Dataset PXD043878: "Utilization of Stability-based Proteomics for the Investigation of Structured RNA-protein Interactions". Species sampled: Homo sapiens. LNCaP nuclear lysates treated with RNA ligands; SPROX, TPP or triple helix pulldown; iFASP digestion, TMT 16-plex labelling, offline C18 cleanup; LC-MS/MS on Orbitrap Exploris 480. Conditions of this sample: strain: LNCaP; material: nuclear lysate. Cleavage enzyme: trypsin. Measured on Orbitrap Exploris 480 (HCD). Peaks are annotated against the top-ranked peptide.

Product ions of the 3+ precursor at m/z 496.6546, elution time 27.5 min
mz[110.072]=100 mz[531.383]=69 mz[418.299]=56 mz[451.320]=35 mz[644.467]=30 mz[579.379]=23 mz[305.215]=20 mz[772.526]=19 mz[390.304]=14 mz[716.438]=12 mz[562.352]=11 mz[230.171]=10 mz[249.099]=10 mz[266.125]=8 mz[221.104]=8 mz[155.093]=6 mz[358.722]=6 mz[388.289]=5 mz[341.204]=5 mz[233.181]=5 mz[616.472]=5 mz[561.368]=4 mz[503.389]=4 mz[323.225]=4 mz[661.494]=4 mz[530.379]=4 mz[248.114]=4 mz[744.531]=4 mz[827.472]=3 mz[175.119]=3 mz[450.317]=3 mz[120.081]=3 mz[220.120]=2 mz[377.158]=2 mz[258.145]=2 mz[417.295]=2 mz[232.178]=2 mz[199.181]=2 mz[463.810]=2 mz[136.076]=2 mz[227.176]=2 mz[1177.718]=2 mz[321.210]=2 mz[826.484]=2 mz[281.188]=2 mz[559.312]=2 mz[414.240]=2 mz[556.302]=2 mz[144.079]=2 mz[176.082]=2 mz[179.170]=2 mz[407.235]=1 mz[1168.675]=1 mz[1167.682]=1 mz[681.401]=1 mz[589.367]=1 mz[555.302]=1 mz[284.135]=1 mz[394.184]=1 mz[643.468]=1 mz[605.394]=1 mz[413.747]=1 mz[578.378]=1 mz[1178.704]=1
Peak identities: y1 +K(tmtpro) (451.320), y2 +Q (579.379), y3 +H (716.438), y3²⁺ (358.722), b1 +(tmtpro)-I (418.299), b2 +L (531.383), b3 +I (644.467), b4 +Q (772.526), y2-H2O (561.368), y2-NH3 (562.352), y4-H2O (826.484), y4-NH3 (827.472), y4-NH3²⁺ (414.240), a1 (390.304), a2 (503.389), a3 (616.472), a4 (744.531), int(LI-CO) (199.181), int(LI) (227.176), int(QH) (266.125), int(QHQ) (394.184), imm H (110.072), cleaved tag (305.215)
Candidate: (tmtpro)-ILIQHQK(tmtpro) (99%)
Elemental formula: C56[13C]14H120N14[15N]4O16
Theoretical neutral mass: 1486.9481 Da
Precursor error: -4.1 ppm
Explained intensity: 79%
Cleavages seen: 6 of 6
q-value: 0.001
Organism: Homo sapiens